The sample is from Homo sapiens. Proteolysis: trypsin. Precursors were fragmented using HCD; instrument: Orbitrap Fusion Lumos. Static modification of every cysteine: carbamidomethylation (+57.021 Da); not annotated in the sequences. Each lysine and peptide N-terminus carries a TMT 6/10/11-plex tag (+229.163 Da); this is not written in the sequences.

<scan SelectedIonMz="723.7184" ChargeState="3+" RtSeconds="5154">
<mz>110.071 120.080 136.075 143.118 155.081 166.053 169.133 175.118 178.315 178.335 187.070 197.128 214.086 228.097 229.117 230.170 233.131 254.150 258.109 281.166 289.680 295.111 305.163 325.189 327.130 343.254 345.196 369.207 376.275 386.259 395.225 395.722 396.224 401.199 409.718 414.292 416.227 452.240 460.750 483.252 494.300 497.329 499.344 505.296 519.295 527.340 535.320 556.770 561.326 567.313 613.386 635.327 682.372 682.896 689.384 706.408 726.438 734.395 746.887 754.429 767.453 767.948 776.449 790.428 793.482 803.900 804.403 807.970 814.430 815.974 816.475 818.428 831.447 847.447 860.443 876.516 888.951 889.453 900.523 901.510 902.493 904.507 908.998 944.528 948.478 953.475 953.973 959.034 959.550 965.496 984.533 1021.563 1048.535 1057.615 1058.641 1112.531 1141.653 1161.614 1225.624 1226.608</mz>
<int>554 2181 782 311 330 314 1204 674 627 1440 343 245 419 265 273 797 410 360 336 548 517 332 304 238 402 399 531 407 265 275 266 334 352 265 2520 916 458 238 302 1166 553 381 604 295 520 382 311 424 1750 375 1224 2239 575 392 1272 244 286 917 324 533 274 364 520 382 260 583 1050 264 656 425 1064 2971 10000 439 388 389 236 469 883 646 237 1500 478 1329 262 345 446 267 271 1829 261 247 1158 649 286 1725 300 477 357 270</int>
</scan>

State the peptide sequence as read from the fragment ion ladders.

The neutral mass of the precursor (m/z 723.7184, 3+) is 2168.133 Da.

y series, C-terminal residue first, counted from water plus a proton (19.018):
y1 175.118: +156.100 = R
y 635.327: +460.209 = an open gap
y 734.395: +99.068 = V
y 831.447: +97.052 = P
y 944.528: +113.081 = L/I
y 1057.615: +113.087 = L/I
Delta mass, final y ion to intact peptide (MH+): 1111.53 = an open gap

For the b series, read from the N-terminus and start from a proton (1.007):
b1 343.254: +342.247 = L/I with the terminal +229.16
b2 414.292: +71.038 = A
b3 561.326: +147.034 = M(+15.99)
b4 689.384: +128.058 = Q
b5 818.428: +129.044 = E
b6 965.496: +147.068 = F
b7 1112.531: +147.035 = M(+15.99)
b8 1225.624: +113.093 = L/I

Partial sequence: LAM(+15.99)QEFM(+15.99)LLPV(460.209 Da)R. L is written for L/I.

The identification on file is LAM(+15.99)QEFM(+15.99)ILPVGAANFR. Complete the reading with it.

The gap of 460.209 is GAANF, calculated 460.207.
Calculated mass 2168.133 Da; observed 2168.133 Da.

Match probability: 0.99
Annotated peaks:
175.118,y1+ +R
635.327,y6+
734.395,y7+ +V
831.447,y8+ +P
416.227,y8++
944.528,y9+ +L
1057.615,y10+ +I
343.254,b1+ +L
414.292,b2+ +A
561.326,b3+ +M(+15.99)
689.384,b4+ +Q
818.428,b5+ +E
965.496,b6+ +F
1112.531,b7+ +M(+15.99)
1225.624,b8+ +I
305.163,y2-NH3+
497.329,b3-CH4SO+
754.429,b5-CH4SO+
948.478,b6-NH3+
1048.535,b7-CH4SO+
1161.614,b8-CH4SO+
790.428,a5+
169.133,internal PV-CO
197.128,internal PV
254.150,internal PVG
258.109,internal QE
295.111,internal FM(+15.99)
325.189,internal PVGA
396.224,internal PVGAA
120.080,F immonium
230.170,tag ion